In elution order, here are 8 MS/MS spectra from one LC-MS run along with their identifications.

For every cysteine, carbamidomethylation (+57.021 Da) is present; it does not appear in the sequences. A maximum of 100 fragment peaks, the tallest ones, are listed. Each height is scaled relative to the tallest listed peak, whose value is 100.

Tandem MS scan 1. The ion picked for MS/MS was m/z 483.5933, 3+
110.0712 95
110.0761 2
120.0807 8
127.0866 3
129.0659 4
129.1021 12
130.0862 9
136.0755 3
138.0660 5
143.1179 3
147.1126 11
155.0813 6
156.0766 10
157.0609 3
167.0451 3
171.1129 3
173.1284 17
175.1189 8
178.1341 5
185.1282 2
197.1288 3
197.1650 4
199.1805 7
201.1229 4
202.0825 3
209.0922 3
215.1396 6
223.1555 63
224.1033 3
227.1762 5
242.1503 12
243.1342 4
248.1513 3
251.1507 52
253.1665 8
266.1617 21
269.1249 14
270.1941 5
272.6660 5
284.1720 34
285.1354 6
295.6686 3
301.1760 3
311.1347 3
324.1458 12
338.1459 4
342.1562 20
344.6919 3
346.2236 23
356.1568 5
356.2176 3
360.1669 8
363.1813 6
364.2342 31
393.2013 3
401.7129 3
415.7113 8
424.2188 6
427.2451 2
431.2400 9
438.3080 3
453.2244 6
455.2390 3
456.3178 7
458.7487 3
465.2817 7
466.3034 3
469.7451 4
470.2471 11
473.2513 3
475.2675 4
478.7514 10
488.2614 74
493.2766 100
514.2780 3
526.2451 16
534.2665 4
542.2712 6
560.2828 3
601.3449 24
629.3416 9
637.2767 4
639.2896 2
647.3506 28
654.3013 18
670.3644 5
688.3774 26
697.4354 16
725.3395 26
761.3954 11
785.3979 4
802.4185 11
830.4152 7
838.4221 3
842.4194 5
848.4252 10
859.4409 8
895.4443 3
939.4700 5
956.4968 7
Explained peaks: 110.07 (immonium H) | 120.08 (immonium F) | 127.09 (internal PG-CO) | 129.10 (y1-H2O) | 130.09 (y1-NH3) | 143.12 (internal IG-CO) | 147.11 (y1) | 155.08 (internal PG) | 171.11 (internal IG) | 173.13 (internal SI-CO) | 199.18 (internal II-CO) | 201.12 (internal SI) | 202.08 (internal NS) | 215.14 (internal IE-CO) | 223.16 (a2) | 227.18 (internal II) | 243.13 (internal IE) | 251.15 (b2) | 266.16 (y2-H2O) | 269.12 (internal PGN) | 284.17 (y2) | 285.14 (internal FH) | 295.67 (b5++) | 301.18 (y5++) | 342.16 (internal GFH) | 344.69 (y6++) | 346.22 (b3-H2O) | 356.16 (internal PGNS) | 356.22 (internal IIE) | 364.23 (b3) | 393.20 (y7-NH3++) | 401.71 (y7++) | 415.71 (b8-H2O++) | 431.24 (y3) | 455.24 (internal IGFH) | 465.28 (a4) | 469.75 (y9-H2O++) | 470.25 (y4-H2O) | 475.27 (b4-H2O) | 478.75 (y9++) | 488.26 (y4) | 493.28 (b4) | 534.27 (y10-H2O++) | 601.34 (y5) | 629.34 (b6-H2O) | 647.35 (b6) | 670.36 (y6-H2O) | 688.38 (y6) | 761.40 (b7) | 785.40 (y7-NH3) | 802.42 (y7) | 830.42 (b8-H2O) | 842.42 (y8-NH3) | 848.43 (b8) | 859.44 (y8) | 939.47 (y9-NH3) | 956.50 (y9)
Matches:
* HIIEPGNSIGFHK 0.99
Share of listed intensity explained: 77%
Cleavages seen: 11 of 12
Neutral mass: 1447.758 Da
Order taken from the database: H1-I2

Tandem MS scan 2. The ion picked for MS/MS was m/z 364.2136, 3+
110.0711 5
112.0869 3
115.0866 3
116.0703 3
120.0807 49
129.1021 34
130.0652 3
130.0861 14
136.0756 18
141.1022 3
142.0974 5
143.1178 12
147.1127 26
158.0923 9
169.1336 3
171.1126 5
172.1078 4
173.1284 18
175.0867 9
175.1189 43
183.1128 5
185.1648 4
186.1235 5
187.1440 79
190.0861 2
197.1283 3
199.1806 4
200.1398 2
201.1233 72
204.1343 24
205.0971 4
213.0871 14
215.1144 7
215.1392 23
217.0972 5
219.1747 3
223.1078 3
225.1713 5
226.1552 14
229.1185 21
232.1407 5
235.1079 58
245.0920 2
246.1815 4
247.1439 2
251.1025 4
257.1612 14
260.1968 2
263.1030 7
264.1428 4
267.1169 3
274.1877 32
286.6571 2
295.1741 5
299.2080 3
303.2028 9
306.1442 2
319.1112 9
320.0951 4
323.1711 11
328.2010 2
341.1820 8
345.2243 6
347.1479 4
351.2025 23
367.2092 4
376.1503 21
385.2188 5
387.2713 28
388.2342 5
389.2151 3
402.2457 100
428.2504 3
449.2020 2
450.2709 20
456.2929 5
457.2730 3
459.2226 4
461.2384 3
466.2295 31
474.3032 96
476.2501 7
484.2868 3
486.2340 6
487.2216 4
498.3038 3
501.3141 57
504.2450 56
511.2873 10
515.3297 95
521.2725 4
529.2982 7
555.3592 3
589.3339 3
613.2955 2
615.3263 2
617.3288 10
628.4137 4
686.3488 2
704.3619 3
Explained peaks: 112.09 (immonium R-NH3) | 136.08 (immonium Y) | 158.09 (y1-NH3) | 175.12 (y1) | 226.16 (b2) | 257.16 (y2-NH3) | 274.19 (y2) | 323.17 (b3-H2O) | 341.18 (b3) | 376.15 (internal PDY) | 387.27 (y3) | 456.29 (y4-H2O) | 457.27 (y4-NH3) | 474.30 (y4) | 476.25 (a4) | 486.23 (b4-H2O) | 487.22 (b4-NH3) | 504.25 (b4) | 589.33 (a5) | 617.33 (b5) | 686.35 (b6-H2O) | 704.36 (b6)
Matches:
* KPDYISLVR 0.99
Share of listed intensity explained: 28%
Cleavages seen: 7 of 8
Neutral mass: 1089.619 Da
Order taken from the database: K1-P2

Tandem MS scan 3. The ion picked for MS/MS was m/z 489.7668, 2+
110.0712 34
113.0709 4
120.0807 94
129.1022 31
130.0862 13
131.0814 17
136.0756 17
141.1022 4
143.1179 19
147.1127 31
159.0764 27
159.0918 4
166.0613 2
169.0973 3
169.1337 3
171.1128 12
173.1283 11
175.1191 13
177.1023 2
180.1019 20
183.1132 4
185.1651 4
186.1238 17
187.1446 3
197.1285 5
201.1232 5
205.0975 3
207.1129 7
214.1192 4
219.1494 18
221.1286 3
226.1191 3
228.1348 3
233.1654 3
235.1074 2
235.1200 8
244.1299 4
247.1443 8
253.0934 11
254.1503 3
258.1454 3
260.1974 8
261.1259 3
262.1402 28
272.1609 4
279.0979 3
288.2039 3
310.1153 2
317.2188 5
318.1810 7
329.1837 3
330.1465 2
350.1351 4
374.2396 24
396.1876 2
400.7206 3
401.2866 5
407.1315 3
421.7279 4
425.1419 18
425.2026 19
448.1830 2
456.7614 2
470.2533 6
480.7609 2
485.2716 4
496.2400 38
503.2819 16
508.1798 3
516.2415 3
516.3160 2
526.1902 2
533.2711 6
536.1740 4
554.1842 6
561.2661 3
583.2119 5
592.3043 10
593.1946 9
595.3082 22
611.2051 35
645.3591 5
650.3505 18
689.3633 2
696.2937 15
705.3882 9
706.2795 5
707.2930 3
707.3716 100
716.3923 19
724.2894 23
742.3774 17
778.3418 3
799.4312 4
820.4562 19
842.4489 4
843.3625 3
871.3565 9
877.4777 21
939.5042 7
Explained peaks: 120.08 (immonium F) | 129.10 (y1-H2O) | 130.09 (y1-NH3) | 131.08 (a2) | 147.11 (y1) | 159.08 (b2) | 228.13 (internal GLG) | 254.15 (b3-H2O) | 260.20 (y2) | 272.16 (b3) | 317.22 (y3) | 318.18 (internal LGF) | 329.18 (b4) | 374.24 (y4) | 480.76 (precursor-H2O++) | 485.27 (y5-H2O) | 503.28 (y5) | 650.35 (y6) | 689.36 (y7-H2O) | 707.37 (y7) | 820.46 (y8) | 877.48 (y9)
Matches:
* TGLGFEGGLK 0.99
Share of listed intensity explained: 41%
Cleavages seen: 9 of 9
Neutral mass: 977.519 Da
Order taken from the database: none
Probably co-isolated: HDGDEGLFVAYDK/3 at m/z 489.22, with 253.09 (b2) | 262.14 (y2) | 310.12 (b3) | 425.14 (b4) | 425.20 (y3) | 496.24 (y4) | 554.18 (b5) | 595.31 (y5) | 611.21 (b6) | 724.29 (b7) | 742.38 (y6) | 871.36 (b8)

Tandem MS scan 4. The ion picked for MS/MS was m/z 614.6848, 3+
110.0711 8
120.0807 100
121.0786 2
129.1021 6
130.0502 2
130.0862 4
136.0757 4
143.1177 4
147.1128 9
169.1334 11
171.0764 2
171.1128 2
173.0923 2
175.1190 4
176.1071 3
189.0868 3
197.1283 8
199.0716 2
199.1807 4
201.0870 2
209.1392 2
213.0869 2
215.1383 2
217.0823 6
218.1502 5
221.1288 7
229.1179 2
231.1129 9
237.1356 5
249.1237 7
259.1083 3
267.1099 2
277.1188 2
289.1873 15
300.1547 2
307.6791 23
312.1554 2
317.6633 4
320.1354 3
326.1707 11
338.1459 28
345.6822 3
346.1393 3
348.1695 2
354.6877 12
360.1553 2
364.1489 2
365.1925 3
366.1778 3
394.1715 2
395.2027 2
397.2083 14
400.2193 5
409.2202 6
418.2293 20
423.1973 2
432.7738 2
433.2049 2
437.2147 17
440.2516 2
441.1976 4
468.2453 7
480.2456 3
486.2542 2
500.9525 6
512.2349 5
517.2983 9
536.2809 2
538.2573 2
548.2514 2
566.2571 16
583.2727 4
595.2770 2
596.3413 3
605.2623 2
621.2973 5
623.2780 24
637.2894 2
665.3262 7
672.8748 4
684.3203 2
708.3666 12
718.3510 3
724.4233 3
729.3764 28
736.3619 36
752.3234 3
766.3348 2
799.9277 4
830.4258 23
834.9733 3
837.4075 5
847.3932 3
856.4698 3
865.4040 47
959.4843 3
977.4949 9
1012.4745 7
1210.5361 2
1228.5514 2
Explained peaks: 120.08 (immonium F) | 136.08 (immonium Y) | 175.12 (y1) | 199.18 (a2) | 395.20 (y3) | 432.77 (b7++) | 500.95 (y12+++) | 621.30 (y5) | 672.87 (y11++) | 724.42 (b12++) | 799.93 (y13-NH3++) | 856.47 (y14-NH3++)
Matches:
* LIDRPIRPLFPEGYR 0.85
Share of listed intensity explained: 19%
Cleavages seen: 6 of 14
Neutral mass: 1841.033 Da
Order taken from the database: L1-D3, P5-R7, P8-F10, P11-E12, G13-Y14
Probably co-isolated: AEHVEGLEFTDPVEAAK/3 at m/z 614.64, with 147.11 (y1) | 201.09 (b2) | 218.15 (y2) | 289.19 (y3) | 338.15 (b3) | 418.23 (y4) | 437.21 (b4) | 517.30 (y5) | 566.26 (b5) | 623.28 (b6) | 729.38 (y7) | 736.36 (b7) | 830.43 (y8) | 865.40 (b8) | 977.49 (y9) | 1012.47 (b9) | 1228.55 (b11)

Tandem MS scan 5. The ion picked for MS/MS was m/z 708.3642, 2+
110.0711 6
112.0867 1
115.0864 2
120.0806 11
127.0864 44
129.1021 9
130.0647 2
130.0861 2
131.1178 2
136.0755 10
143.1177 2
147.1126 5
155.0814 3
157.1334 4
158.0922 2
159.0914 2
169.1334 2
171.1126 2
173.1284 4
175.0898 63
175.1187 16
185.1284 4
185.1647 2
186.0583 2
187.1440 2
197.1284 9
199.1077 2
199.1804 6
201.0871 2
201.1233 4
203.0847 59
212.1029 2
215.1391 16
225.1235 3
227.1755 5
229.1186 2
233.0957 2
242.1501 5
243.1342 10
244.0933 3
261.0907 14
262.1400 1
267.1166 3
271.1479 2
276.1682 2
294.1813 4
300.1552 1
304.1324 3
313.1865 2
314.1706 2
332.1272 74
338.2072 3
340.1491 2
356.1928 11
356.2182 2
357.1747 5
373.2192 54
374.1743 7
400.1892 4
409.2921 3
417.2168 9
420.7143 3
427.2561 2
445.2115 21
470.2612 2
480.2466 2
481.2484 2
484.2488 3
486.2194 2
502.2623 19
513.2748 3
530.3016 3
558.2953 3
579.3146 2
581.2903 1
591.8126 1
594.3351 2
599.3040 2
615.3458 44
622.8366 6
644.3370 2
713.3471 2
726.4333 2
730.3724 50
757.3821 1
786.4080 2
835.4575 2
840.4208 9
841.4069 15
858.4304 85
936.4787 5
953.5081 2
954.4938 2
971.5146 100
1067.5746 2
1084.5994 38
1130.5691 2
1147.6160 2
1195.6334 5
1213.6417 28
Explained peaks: 112.09 (immonium R-NH3) | 158.09 (y1-NH3) | 171.11 (internal PT-CO) | 175.09 (a2) | 175.12 (y1) | 199.11 (internal PT) | 199.18 (internal IL-CO) | 201.12 (internal DL-CO) | 203.08 (b2) | 215.14 (internal EI-CO) | 225.12 (internal EI-H2O) | 227.18 (internal IL) | 229.12 (internal DL) | 233.10 (internal ME-CO) | 242.15 (internal LQ) | 243.13 (internal EI) | 244.09 (internal QD) | 261.09 (internal ME) | 276.17 (y2) | 304.13 (a3) | 332.13 (b3) | 338.21 (internal EIL-H2O) | 356.19 (y3-NH3) | 356.22 (internal EIL) | 357.17 (y6-NH3++) | 373.22 (y3) | 374.17 (internal MEI) | 417.22 (a4) | 420.71 (y7-H2O++) | 445.21 (b4) | 470.26 (internal ILQD) | 484.25 (y4-H2O) | 486.22 (internal QDLE) | 502.26 (y4) | 530.30 (a5) | 558.30 (b5) | 615.35 (y5) | 713.35 (y6-NH3) | 730.37 (y6) | 840.42 (y7-H2O) | 841.41 (y7-NH3) | 858.43 (y7) | 953.51 (y8-H2O) | 954.49 (y8-NH3) | 971.51 (y8) | 1067.57 (y9-NH3) | 1084.60 (y9) | 1195.63 (y10-H2O) | 1213.64 (y10)
Matches:
* AMEILQDLEPTR 0.99
Share of listed intensity explained: 81%
Cleavages seen: 10 of 11
Neutral mass: 1414.714 Da
Order taken from the database: A1-M2

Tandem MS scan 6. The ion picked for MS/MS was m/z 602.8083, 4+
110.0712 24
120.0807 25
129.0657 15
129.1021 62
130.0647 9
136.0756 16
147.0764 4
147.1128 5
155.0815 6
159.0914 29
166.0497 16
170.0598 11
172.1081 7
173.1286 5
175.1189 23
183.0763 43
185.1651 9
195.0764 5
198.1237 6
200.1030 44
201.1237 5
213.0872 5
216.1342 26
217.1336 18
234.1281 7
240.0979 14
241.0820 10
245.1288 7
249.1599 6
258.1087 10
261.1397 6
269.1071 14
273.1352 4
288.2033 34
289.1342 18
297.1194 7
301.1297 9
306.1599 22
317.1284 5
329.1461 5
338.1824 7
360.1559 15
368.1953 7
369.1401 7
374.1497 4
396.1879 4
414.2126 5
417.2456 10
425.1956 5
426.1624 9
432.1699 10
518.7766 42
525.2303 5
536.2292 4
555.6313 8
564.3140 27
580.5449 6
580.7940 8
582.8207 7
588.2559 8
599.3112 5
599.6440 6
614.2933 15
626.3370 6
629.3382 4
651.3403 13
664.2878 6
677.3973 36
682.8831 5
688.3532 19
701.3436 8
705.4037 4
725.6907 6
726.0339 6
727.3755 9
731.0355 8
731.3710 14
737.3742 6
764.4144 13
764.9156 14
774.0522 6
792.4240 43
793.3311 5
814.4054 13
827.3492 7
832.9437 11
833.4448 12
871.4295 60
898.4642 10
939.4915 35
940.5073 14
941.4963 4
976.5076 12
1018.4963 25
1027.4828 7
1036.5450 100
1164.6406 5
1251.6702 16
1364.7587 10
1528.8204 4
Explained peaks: 110.07 (immonium H) | 120.08 (immonium F) | 136.08 (immonium Y) | 172.11 (a2) | 173.13 (internal IS-CO) | 175.12 (y1) | 183.08 (b2-NH3) | 198.12 (internal SK-H2O) | 200.10 (b2) | 201.12 (internal IS) | 216.13 (internal SK) | 217.13 (internal PF-CO) | 240.10 (internal QE-H2O) | 245.13 (internal PF) | 258.11 (internal QE) | 269.11 (internal MH) | 273.14 (internal HY-CO) | 288.20 (y2) | 301.13 (internal HY) | 329.15 (b3) | 360.16 (internal PFD) | 414.21 (internal HYI) | 417.25 (y3) | 425.20 (internal GVMH) | 432.17 (internal MHY) | 518.78 (y8++) | 555.63 (y13+++) | 564.31 (y4) | 582.82 (y9++) | 599.31 (y14+++) | 599.64 (y14+++ isotope) | 626.34 (y10++) | 651.34 (y16+++) | 677.40 (y5) | 682.88 (y11++) | 764.41 (y12++) | 764.92 (y12++ isotope) | 792.42 (y6) | 832.94 (y13++) | 833.44 (y13++ isotope) | 898.46 (y14++) | 939.49 (y7) | 976.51 (y16++) | 1036.55 (y8) | 1164.64 (y9) | 1251.67 (y10) | 1364.76 (y11)
Matches:
* AQEQGVMHYISKPFDLFELR 0.99
Share of listed intensity explained: 59%
Cleavages seen: 17 of 19
Neutral mass: 2407.204 Da
Order taken from the database: A1-Q2, G5-V6
Probably co-isolated: WFGSIFEYR/2 at m/z 602.79, with 338.18 (y2) | 614.29 (y4) | 727.38 (y5) | 814.41 (y6) | 871.43 (y7) | 1018.50 (y8)

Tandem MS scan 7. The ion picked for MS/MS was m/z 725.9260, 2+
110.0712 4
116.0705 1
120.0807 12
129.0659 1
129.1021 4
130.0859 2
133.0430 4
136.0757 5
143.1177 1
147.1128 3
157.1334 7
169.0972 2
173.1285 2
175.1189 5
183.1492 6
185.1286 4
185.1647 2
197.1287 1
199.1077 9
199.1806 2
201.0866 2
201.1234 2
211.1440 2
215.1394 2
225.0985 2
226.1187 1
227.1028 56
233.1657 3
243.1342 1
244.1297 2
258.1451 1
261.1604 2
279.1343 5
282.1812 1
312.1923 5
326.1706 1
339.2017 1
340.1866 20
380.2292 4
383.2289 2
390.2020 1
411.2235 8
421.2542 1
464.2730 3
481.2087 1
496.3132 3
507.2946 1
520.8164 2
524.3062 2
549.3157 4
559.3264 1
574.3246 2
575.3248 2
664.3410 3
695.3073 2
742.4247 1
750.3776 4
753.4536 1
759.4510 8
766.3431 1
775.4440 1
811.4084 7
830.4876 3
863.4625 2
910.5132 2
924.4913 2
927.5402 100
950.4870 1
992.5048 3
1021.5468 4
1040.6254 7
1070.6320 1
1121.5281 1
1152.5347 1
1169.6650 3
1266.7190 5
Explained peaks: 120.08 (immonium F) | 157.13 (a2) | 169.10 (internal PA) | 175.12 (y1) | 183.15 (internal LP-CO) | 185.13 (b2) | 199.11 (internal PE-CO) | 211.14 (internal LP) | 215.14 (internal EI-CO) | 226.12 (internal PQ) | 227.10 (internal PE) | 233.17 (internal IF-CO) | 243.13 (internal EI) | 261.16 (internal IF) | 282.18 (b3) | 339.20 (internal PQI) | 340.19 (internal LPE) | 380.23 (y6++) | 383.23 (a4) | 411.22 (b4) | 421.25 (y3) | 464.27 (y8++) | 496.31 (a5) | 507.29 (internal PAPQI) | 520.82 (y9++) | 524.31 (b5) | 742.42 (y6-NH3) | 759.45 (y6) | 830.49 (y7) | 910.51 (y8-NH3) | 927.54 (y8) | 1040.63 (y9) | 1169.67 (y10) | 1266.72 (y11)
Matches:
* ALPEIPAPQIFVR 0.99
Share of listed intensity explained: 75%
Cleavages seen: 8 of 12
Neutral mass: 1449.837 Da
Order taken from the database: A1-L2, P8-I10, F11-V12

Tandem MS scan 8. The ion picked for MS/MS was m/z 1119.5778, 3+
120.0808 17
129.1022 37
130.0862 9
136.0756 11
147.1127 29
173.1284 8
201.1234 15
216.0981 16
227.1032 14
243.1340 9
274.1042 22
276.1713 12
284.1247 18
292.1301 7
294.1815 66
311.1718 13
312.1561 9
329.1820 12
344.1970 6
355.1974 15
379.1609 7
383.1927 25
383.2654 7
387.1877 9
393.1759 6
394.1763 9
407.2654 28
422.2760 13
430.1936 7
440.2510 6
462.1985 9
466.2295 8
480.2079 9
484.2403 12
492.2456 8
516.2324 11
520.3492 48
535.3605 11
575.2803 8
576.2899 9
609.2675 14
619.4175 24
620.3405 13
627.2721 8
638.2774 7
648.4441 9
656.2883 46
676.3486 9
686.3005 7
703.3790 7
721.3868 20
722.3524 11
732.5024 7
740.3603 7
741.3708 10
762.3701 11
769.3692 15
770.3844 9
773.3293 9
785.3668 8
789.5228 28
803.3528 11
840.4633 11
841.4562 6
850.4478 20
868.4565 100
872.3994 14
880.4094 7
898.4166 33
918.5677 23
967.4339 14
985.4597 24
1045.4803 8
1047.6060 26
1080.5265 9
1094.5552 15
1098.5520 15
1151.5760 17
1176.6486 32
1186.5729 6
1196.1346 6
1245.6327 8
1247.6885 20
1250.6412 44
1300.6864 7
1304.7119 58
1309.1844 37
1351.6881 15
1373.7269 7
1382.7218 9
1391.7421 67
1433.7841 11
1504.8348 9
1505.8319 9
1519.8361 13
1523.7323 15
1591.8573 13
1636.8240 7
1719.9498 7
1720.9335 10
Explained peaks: 120.08 (immonium F) | 129.10 (y1-H2O) | 130.09 (y1-NH3) | 136.08 (immonium Y) | 147.11 (y1) | 173.13 (internal LS-CO) | 201.12 (internal LS) | 216.10 (internal SQ) | 227.10 (internal PE) | 243.13 (internal LE) | 274.10 (internal TGD) | 276.17 (y2-H2O) | 284.12 (internal PEG) | 292.13 (internal QY) | 294.18 (y2) | 311.17 (internal LSQ-H2O) | 329.18 (internal LSQ) | 379.16 (internal SQY) | 383.19 (internal PEGV) | 383.27 (internal GLVL) | 387.19 (internal EGVT) | 393.18 (internal QYT) | 407.27 (y3) | 440.25 (b4-NH3) | 480.21 (internal SQYT) | 484.24 (internal PEGVT) | 492.25 (internal LSQY) | 520.35 (y4) | 576.29 (b10++) | 619.42 (y5) | 620.34 (b5) | 676.35 (b12++) | 703.38 (b6-H2O) | 721.39 (b6) | 732.50 (y6) | 762.37 (b14++) | 789.52 (y7) | 840.46 (a7) | 850.45 (b7-H2O) | 868.46 (b7) | 918.57 (y8) | 1047.61 (y9) | 1094.56 (b9) | 1151.58 (b10) | 1176.65 (y10) | 1247.69 (y11) | 1250.64 (b11) | 1304.71 (y12) | 1351.69 (b12) | 1373.73 (y13-H2O) | 1391.74 (y13) | 1504.83 (y14) | 1505.83 (y14 isotope) | 1523.73 (b14) | 1591.86 (y15) | 1636.82 (b15)
Matches:
* KLSQYTFPEGVTGDLESLSGAEEEGLVLIFK 0.99
Share of listed intensity explained: 68%
Cleavages seen: 24 of 30
Neutral mass: 3355.712 Da
Order taken from the database: K1-Y5, P8-E9, G13-D14

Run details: Cleaved with trypsin. MS2 spectra: HCD, acquired on Orbitrap Exploris 480.